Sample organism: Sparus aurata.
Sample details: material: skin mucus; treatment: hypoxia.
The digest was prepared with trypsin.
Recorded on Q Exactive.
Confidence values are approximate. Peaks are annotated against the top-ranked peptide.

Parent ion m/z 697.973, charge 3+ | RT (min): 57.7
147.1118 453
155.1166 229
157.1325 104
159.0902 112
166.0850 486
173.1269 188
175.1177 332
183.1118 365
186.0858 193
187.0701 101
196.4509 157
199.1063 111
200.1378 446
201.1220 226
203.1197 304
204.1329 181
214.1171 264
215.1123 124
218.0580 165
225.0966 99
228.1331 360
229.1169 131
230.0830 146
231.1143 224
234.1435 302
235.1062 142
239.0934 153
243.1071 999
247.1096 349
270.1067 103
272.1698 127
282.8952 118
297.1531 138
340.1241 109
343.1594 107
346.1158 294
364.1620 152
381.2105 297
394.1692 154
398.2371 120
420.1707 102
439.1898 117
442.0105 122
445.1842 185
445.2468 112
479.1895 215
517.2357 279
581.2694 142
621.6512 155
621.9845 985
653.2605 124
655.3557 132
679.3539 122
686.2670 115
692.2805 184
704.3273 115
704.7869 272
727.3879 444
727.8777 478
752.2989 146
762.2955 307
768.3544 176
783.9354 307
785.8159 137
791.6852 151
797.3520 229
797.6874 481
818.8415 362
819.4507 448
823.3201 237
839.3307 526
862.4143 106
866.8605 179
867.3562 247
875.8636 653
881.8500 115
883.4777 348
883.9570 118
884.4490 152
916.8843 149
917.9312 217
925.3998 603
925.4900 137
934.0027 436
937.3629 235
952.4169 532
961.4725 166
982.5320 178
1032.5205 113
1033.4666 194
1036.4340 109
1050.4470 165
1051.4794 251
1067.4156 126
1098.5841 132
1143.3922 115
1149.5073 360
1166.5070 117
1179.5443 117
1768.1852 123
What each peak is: 147.1118 -> y1 +K | 234.1435 -> y2 +S | 381.2105 -> y3 +F | 1033.4666 -> y8 | 517.2357 -> y8^2+ | 704.7869 -> y11^2+ +MED | 762.2955 -> y12^2+ +D | 818.8415 -> y13^2+ +L | 875.8636 -> y14^2+ +N | 925.3998 -> y15^2+ +V | 243.1071 -> b3 +GGQ | 866.8605 -> y14-18^2+ | 867.3562 -> y14-17^2+ | 916.8843 -> y15-17^2+ | 225.0966 -> b3-18 | 439.1898 -> b5-17 | 797.3520 -> b8-18 | 215.1123 -> a3 | 343.1594 -> int NLD
Plausible peptides: {"GGQVNLDMEDHRDEDFSK": "99%"}
Modified residues: none | Molecular formula: C85H130N26O34S | Share of listed intensity explained: 25% | From protein: NSFL1 cofactor p47 (NSFL1C, A0A671WXW5) | Location: 230-247 | Protein's organism: Sparus aurata | Observed mass: 2090.897 Da | Stretches of unproven order: G1-Q3, M8-D10, H11-D15